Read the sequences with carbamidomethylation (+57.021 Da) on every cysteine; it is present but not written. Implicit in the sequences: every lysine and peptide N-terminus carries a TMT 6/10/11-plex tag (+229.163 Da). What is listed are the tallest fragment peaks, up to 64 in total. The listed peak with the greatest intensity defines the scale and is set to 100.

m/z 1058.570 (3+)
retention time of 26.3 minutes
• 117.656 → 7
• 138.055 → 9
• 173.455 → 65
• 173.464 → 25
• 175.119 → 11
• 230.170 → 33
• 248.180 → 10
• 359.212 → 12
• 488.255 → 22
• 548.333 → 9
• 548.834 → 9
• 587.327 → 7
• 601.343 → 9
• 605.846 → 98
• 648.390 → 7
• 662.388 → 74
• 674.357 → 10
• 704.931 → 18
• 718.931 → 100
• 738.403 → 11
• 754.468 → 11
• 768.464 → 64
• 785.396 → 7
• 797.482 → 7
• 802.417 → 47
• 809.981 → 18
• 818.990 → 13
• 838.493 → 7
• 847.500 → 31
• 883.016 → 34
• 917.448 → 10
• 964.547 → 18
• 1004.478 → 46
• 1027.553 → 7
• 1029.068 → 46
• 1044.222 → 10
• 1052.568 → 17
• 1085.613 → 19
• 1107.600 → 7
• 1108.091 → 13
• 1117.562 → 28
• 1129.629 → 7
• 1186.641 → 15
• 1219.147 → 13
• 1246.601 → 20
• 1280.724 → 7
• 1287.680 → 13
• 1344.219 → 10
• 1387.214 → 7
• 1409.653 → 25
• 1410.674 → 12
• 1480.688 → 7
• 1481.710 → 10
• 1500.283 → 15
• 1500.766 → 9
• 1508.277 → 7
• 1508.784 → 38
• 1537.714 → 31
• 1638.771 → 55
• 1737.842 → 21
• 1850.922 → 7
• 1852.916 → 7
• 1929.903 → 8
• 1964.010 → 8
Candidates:
#1 EEIHKDLLVTGAYEISDQSGGAGGLR (99%)
Bond coverage: 20 of 25; Source protein: Transmembrane emp24 domain-containing protein 10 (TMED10, P49755); Position in protein: 46-71; Measured neutral mass: 3172.688 Da; Order taken from the database: G20-L25
Ion assignments: y1 = 175.119; y7 = 587.327; y8 = 674.357; y9 = 802.417; y10 = 917.448; y11 = 1004.478; y12 = 1117.562; y13 = 1246.601; y14 = 1409.653; y16 = 1537.714; y17 = 1638.771; y18 = 1737.842; y19 = 1850.922; y20 = 1964.010; b1 = 359.212; b2 = 488.255; b3 = 601.343; b4 = 738.403; b5(2+) = 548.333; b6(2+) = 605.846; b7(2+) = 662.388; b8(2+) = 718.931; b9(2+) = 768.464; b10(2+) = 818.990; b11(2+) = 847.500; b12(2+) = 883.016; b13(2+) = 964.547; b14(2+) = 1029.068; b15(2+) = 1085.613; b17(2+) = 1186.641; b25(2+) = 1500.283; y9-NH3 = 785.396; b10-H2O(2+) = 809.981; b11-H2O(2+) = 838.493; parent-H2O(3+) = 1052.568; cleaved tag = 230.170; b5(2+) 13C = 548.834

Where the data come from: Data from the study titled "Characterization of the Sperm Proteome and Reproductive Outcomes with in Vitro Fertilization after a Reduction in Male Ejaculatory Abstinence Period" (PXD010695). Sample origin: Homo sapiens. The sample: material: sperm from semen; clinical group: normal. The digest was prepared with trypsin. Note that the data were acquired on Orbitrap Fusion with HCD fragmentation.